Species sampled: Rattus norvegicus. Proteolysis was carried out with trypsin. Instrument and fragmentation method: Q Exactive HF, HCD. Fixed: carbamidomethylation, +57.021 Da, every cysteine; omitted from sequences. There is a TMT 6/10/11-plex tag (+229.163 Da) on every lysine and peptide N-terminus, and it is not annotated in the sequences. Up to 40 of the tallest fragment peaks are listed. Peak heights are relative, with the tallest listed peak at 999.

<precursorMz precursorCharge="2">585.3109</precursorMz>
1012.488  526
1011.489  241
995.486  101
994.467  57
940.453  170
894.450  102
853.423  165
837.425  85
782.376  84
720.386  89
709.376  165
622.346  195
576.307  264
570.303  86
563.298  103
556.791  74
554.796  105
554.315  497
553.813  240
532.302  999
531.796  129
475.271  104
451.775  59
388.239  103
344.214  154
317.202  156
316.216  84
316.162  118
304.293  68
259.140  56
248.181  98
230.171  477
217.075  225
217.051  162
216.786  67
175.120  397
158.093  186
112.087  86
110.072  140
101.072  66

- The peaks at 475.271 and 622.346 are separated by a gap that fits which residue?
  Subtraction gives 147.075, which matches the residue mass of phenylalanine (F) (147.068).

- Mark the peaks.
  y1+ at 175.120, y7+ at 782.376, y8+ at 853.423, b1+ at 317.202, b2+ at 388.239, b3+ at 475.271, b4+ at 622.346, b5+ at 709.376, b6+ at 837.425, b7+ at 894.450, b8+ at 995.486, y1-NH3+ at 158.093, y2-NH3+ at 259.140, y3-NH3+ at 316.162, precursor-H2O++ at 576.307, imm. Q at 101.072, imm. R-NH3 at 112.087, cleaved tag at 230.171

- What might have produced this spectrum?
  SASFSQGTR
Confidence: 99%

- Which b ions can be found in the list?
  b1, b2, b3, b4, b5, b6, b7 and b8.

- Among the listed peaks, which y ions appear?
  y1, y7 and y8.